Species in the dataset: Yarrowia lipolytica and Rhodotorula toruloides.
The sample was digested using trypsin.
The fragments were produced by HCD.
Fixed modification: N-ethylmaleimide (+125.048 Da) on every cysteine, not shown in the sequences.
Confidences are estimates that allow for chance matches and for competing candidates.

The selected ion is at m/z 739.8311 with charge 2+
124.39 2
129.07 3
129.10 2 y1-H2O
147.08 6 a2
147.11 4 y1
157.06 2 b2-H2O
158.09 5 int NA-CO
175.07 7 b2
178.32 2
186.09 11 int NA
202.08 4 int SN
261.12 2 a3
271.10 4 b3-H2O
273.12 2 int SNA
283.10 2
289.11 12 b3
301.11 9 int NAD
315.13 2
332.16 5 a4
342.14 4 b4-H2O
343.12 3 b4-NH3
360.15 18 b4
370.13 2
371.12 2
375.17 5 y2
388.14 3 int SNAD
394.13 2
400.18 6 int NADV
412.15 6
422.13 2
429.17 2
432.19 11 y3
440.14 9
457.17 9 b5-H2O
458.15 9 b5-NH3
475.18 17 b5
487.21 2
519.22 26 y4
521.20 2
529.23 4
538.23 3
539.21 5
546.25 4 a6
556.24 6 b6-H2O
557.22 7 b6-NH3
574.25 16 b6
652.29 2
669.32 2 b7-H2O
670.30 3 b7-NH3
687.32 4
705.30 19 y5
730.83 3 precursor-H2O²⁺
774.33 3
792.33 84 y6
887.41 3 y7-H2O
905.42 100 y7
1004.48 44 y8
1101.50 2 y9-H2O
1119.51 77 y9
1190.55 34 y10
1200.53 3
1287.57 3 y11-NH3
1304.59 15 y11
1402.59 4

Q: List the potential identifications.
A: SSNADVISWSGCK
How sure: 99%

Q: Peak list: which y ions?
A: y1, y2, y3, y4, y5, y6, y7, y8, y9, y10 and y11.

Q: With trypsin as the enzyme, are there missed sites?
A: The peptide contains none.

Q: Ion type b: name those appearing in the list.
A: b2, b3, b4, b5 and b6.

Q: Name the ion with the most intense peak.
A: The ion y7 gives the peak at m/z 905.42; it corresponds to the last 7 residues (ISWSGCK), charge 1+.